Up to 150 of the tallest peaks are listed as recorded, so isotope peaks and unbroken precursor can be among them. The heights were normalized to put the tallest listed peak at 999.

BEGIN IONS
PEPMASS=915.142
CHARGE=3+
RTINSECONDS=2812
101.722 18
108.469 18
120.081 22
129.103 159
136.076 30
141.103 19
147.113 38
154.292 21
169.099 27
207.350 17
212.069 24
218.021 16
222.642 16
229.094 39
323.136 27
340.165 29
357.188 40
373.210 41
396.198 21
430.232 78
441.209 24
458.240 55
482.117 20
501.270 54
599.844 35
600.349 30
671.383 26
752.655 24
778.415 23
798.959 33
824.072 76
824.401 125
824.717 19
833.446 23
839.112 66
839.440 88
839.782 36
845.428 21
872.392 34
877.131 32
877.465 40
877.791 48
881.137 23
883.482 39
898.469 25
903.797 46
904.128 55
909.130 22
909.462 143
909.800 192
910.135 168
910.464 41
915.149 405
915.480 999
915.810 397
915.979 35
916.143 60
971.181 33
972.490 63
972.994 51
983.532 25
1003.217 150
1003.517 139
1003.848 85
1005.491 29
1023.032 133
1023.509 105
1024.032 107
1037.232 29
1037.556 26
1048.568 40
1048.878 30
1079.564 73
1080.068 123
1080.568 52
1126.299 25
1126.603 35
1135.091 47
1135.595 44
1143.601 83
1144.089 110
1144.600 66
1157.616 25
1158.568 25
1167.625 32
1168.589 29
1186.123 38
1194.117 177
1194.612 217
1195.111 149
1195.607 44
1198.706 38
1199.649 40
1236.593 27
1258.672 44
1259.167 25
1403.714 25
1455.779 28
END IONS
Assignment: NNKTQITMQELEDSIERVIAGPEK
Conf.: 99%
Mods: none
Molecular formula: C115H195N33O42S
Monoisotopic mass: 2742.3858 Da
Cleavages seen: 13 of 23
Measured neutral mass: 2742.404 Da
Assignments: y1+ +K = 147.113, y3+ +PE = 373.210, y4+ +G = 430.232, y5+ +A = 501.270, y11+ = 1198.706, y11++ = 599.844, y14++ +LED = 778.415, y17++ +MQE = 972.490, y18++ +T = 1023.032, y19++ +I = 1079.564, y20++ +Q = 1143.601, y21++ +T = 1194.117, y22+++ +K = 839.112, y23+++ +N = 877.131, b2+ +NN = 229.094, b3+ +K = 357.188, b4+ +T = 458.240, b20++ = 1157.616, b21++ +G = 1186.123, y1-H2O+ = 129.103, y16-NH3++ = 898.469, y20-NH3++ = 1135.091, b2-NH3+ = 212.069, b3-NH3+ = 340.165, b4-NH3+ = 441.209, parent-H2O+++ = 909.130, parent-NH3+++ = 909.462, y11++ isotope = 600.349, y22+++ isotope = 839.440, y22+++ 2nd isotope = 839.782, y23+++ isotope = 877.465, parent-NH3+++ isotope = 909.800, parent-NH3+++ 2nd isotope = 910.135, parent-NH3+++ 3rd isotope = 910.464, y17++ isotope = 972.994, y19++ isotope = 1080.068, y19++ 2nd isotope = 1080.568, y20-NH3++ isotope = 1135.595, y21++ isotope = 1194.612, y21++ 2nd isotope = 1195.111, y21++ 3rd isotope = 1195.607

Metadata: The sample under study is from Desulfofundulus sp. TPOSR. Sample conditions: strain: TPOSR (DSM 110707); genome: GCF_011393055.1; material: cells; treatment: lactate (20 mM) as electron donor; time: mid-exponential phase. Proteolysis: trypsin. Spectra from Orbitrap Exploris 480, fragmentation method HCD.